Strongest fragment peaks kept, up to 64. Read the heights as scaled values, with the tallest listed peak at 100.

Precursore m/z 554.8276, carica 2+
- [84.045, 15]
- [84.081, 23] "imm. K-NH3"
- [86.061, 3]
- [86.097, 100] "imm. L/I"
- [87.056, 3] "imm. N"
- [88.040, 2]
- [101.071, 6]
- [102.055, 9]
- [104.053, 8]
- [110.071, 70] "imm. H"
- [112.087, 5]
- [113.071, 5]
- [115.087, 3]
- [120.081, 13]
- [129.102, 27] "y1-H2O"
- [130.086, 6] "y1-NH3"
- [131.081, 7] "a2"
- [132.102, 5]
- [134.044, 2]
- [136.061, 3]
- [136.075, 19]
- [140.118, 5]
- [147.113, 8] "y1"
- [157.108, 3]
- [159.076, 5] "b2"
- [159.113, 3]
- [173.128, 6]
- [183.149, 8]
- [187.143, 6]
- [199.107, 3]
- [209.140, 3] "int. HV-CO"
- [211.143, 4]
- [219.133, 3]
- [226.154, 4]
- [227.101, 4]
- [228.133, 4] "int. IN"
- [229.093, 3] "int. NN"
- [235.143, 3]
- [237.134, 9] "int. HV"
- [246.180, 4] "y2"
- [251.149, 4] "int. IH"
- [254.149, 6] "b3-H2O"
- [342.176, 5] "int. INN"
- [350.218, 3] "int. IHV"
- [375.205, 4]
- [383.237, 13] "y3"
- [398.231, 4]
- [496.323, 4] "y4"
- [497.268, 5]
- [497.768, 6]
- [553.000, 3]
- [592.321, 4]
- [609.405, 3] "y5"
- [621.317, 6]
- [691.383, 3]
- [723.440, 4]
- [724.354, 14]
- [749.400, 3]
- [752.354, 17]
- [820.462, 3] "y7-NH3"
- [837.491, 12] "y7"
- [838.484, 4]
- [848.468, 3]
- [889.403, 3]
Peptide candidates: {"GTINNLIHVK": "99%"}
Modified residues: none
Molecular formula: C49H85N15O14
Calculated mass: 1107.6400 Da
Share of listed intensity explained: 58%
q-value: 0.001
From protein: 5'-AMP-activated protein kinase subunit beta-2 (PRKAB2, O43741)
Location: 147-156
Neutral mass: 1107.641 Da
Order not fixed by the main ion series: G1-T2

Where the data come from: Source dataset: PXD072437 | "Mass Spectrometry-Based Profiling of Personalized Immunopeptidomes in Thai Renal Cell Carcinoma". Origin (species): Homo sapiens. Recorded for this sample: material: kidney tumour tissue; clinical group: renal cell carcinoma; extract: HLA class I immunopeptides (W6/32 immunoprecipitation); fraction: 3. Protease treatment was omitted before the peptides were measured. MS instrument: Q Exactive HF.